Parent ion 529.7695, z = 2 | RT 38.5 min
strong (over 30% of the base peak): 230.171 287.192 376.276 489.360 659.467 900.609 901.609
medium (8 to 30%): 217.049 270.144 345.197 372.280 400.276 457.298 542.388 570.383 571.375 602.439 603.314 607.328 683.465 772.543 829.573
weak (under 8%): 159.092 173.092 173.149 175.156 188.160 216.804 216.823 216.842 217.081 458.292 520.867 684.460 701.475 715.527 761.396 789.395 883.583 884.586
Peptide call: (tmt)-QMNWPPG
Estimated probability: 0.90
Could also be: none found
Modifications: a TMT 6/10/11-plex tag on the N-terminus
Formula: C45[13C]4H72N11[15N]O12S
Monoisotopic mass: 1057.5218 Da
Error: +2.5 ppm
Matched intensity: 17%
Backbone bonds with an ion: 3 of 6
Precursor neutral mass: 1057.524 Da
Order not fixed by the main ion series: Q1-N3, P6-G7
Assigned peaks: W immonium 159.092 | y2 173.092 | cleaved tag 230.171 | y3 270.144 | b3 603.314 | a4 761.396 | b4 789.395

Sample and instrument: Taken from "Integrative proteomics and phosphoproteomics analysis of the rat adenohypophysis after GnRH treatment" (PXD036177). Material from Rattus norvegicus was analysed. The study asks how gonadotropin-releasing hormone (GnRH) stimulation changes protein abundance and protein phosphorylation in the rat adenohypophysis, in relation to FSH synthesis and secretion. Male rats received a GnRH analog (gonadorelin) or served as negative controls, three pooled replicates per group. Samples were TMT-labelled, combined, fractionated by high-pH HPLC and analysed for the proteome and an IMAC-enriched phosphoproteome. The protease here was trypsin. Fragmentation was carried out by HCD, with Q Exactive HF as the instrument.